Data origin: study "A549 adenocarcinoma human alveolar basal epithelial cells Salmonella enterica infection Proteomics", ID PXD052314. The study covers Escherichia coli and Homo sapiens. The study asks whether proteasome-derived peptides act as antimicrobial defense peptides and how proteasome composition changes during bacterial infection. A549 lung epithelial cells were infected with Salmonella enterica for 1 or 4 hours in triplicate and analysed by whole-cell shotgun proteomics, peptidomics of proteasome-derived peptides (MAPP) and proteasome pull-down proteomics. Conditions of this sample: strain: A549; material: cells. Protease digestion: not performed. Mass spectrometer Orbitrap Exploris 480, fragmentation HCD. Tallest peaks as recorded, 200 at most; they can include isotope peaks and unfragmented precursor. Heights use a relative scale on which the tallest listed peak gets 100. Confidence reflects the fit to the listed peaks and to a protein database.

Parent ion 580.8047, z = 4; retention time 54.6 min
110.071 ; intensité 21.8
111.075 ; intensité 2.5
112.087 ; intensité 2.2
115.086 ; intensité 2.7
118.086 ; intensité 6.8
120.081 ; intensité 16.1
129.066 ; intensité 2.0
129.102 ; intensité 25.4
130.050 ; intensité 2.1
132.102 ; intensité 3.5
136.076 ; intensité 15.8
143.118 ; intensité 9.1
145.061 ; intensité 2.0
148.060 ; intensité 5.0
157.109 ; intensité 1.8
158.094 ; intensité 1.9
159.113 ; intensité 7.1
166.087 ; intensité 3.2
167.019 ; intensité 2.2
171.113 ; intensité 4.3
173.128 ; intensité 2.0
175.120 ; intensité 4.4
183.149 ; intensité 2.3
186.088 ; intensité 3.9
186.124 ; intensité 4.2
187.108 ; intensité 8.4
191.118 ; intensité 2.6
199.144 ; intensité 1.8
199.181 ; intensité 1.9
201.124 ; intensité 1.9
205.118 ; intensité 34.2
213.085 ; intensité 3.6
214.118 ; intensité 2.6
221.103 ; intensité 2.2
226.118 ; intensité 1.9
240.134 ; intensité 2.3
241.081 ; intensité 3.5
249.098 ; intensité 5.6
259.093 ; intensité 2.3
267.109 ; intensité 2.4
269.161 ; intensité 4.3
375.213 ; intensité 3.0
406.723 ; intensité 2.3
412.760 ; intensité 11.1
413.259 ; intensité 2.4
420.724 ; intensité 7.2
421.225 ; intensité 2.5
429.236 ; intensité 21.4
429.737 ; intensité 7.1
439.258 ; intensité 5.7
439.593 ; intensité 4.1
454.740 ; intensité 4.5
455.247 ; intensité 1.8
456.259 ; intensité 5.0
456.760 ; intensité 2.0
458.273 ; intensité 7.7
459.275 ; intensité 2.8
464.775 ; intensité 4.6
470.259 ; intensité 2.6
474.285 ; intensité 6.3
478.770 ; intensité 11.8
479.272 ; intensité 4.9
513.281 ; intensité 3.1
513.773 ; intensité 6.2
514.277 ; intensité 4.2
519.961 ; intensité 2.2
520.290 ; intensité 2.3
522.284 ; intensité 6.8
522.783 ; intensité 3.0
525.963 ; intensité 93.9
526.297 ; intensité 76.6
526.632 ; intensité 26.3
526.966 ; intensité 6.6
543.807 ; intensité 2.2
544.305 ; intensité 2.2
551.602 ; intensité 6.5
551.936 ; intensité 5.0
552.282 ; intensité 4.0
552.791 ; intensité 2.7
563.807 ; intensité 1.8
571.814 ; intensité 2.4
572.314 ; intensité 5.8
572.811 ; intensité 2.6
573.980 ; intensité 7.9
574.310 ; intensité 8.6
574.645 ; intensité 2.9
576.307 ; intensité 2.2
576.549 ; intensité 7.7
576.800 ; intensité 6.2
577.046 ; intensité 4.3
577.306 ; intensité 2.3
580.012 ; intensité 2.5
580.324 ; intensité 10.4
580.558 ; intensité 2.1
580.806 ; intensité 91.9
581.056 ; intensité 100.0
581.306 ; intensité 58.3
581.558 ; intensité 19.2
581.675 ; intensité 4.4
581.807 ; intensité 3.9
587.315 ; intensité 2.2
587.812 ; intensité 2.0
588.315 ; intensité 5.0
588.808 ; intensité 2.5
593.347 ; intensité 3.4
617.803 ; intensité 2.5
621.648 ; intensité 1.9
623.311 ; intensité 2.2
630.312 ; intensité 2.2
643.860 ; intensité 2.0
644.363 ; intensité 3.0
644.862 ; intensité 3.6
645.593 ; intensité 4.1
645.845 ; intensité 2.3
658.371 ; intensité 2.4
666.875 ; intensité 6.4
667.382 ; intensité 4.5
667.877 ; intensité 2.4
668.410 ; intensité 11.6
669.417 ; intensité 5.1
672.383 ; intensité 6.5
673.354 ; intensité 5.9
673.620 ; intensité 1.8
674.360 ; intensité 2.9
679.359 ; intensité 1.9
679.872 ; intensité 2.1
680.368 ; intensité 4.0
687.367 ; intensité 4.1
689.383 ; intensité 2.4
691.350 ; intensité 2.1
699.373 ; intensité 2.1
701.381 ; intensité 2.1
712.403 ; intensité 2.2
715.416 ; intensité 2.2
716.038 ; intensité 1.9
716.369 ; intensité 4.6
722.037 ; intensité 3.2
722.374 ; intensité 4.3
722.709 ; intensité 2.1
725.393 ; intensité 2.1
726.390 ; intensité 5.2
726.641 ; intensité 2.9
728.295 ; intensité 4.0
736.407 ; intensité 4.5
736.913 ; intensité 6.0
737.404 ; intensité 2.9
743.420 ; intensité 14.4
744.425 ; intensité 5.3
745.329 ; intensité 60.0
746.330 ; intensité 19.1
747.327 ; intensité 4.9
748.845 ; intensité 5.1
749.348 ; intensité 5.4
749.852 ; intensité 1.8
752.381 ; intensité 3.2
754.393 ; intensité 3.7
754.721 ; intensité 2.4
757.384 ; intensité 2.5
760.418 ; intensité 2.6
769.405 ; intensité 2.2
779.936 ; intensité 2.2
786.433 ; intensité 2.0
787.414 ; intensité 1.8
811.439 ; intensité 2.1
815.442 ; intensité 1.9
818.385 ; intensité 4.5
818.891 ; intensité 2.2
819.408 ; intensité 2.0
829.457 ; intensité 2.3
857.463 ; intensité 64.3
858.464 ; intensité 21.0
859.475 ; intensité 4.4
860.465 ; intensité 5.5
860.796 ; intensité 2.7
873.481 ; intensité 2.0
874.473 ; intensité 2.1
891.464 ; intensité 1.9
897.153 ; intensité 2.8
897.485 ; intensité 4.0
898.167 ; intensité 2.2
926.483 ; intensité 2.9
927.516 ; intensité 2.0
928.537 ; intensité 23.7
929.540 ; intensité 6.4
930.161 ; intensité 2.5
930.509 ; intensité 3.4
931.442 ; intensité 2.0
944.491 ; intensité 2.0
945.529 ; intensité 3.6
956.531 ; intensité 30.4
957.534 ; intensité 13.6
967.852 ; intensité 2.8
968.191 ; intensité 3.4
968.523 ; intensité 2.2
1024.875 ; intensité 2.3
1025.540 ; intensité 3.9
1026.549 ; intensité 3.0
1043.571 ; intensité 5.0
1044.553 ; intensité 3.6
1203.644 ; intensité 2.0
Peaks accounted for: 175.120: y1; 458.273: y4; 668.410: y6; 412.760: y7(2+); 543.807: y9(2+); 593.347: y10(2+); 666.875: y11(2+); 525.963: y13(3+); 722.037: y18(3+); 745.329: b6; 617.803: b10(2+); 748.845: b12(2+); 551.602: b13(3+); 621.648: b15(3+); 716.038: b18(3+); 157.109: y1-18; 158.094: y1-17; 736.407: y12-17(2+); 779.936: y13-17(2+); 818.385: b13-17(2+); 576.307: p-18(4+); 576.549: p-17(4+); 580.806: p(4+); 112.087: imm(R-17); 120.081: imm(F); 413.259: y7(2+) M+1; 459.275: y4 M+1; 526.297: y13(3+) M+1; 526.632: y13(3+) M+2; 526.966: y13(3+) M+3; 544.305: y9(2+) M+1; 551.936: b13(3+) M+1; 576.800: p-17(4+) M+1; 577.046: p-17(4+) M+2; 581.056: p(4+) M+1; 581.306: p(4+) M+2; 581.558: p(4+) M+3; 667.382: y11(2+) M+1; 669.417: y6 M+1; 716.369: b18(3+) M+1; 722.374: y18(3+) M+1; 722.709: y18(3+) M+2; 736.913: y12-17(2+) M+1; 746.330: b6 M+1; 747.327: b6 M+2; 749.348: b12(2+) M+1; 749.852: b12(2+) M+2; 818.891: b13-17(2+) M+1
Sequence: RQECLDSRFVFDRPLPVSR
Estimated confidence: very high, 99%
Alternatives: none close
Modifications: none
Elemental formula: C101H162N32O29S
Monoisotopic mass: 2319.1906 Da
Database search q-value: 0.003
Taxon: Homo sapiens
Observed mass: 2319.190 Da